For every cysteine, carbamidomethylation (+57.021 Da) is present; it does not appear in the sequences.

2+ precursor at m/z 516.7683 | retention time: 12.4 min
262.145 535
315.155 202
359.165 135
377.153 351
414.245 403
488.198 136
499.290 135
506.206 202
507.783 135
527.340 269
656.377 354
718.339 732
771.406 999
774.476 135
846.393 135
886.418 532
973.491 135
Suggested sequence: RSAVLEDDK
Confidence: 99%
Modified residues: none | Chemical formula: C42H73N13O17 | Calculated mass: 1031.5247 Da | Precursor mass error: -2.6 ppm | Share of listed intensity explained: 62% | Backbone bonds with an ion: 5 of 8 | Protein's organism: Mus musculus
Peaks accounted for: 262.15 is y2 | 506.21 is y4 | 414.25 is b4 | 527.34 is b5 | 656.38 is b6 | 771.41 is b7 | 886.42 is b8 | 488.20 is y4-H2O

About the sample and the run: Species: Mus musculus. The study asks how dysbiosis (altered gut flora, for example after antibiotic treatment) changes protein levels in mouse liver and kidney, focusing on drug-metabolizing enzymes and transporters relevant to pharmacokinetics. Protein cleavage by trypsin. MS used: TripleTOF 5600.